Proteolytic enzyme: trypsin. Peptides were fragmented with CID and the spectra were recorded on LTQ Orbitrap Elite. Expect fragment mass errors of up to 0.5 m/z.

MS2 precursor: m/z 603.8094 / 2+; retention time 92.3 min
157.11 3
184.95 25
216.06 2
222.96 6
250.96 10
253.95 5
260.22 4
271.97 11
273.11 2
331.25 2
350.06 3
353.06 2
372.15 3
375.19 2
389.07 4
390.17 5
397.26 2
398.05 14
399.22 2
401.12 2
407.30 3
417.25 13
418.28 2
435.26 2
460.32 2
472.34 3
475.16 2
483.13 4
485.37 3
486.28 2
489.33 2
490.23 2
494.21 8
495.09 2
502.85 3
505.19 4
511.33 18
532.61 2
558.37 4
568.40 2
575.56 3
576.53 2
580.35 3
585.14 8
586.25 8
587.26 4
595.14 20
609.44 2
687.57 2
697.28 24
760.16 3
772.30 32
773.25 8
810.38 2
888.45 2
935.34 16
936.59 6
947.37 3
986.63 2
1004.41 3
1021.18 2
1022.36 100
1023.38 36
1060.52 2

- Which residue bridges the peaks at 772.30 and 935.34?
  They sit 163.04 apart, and that matches tyrosine (Y) (residue mass 163.06).

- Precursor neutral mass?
  In daltons, 1205.604, from (m/z − 1.00728) × 2.

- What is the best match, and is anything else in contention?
  AISYYDYALK - high, 99%

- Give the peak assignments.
  260.22: y2 | 494.21: y4 | 772.30: y6 | 935.34: y7 | 1022.36: y8 | 184.95: b2 | 271.97: b3 | 435.26: b4 | 947.37: b8 | 1004.41: y8-H2O | 417.25: b4-H2O | 157.11: a2 | 418.28: b4-H2O+i | 495.09: y4+i | 773.25: y6+i | 1023.38: y8+i

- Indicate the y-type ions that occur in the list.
  y2, y4, y6, y7 and y8.

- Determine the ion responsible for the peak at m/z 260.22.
  Identity of m/z 260.22: y2 - the last 2 residues (LK), charge 1+.

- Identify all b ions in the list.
  b2, b3, b4 and b8.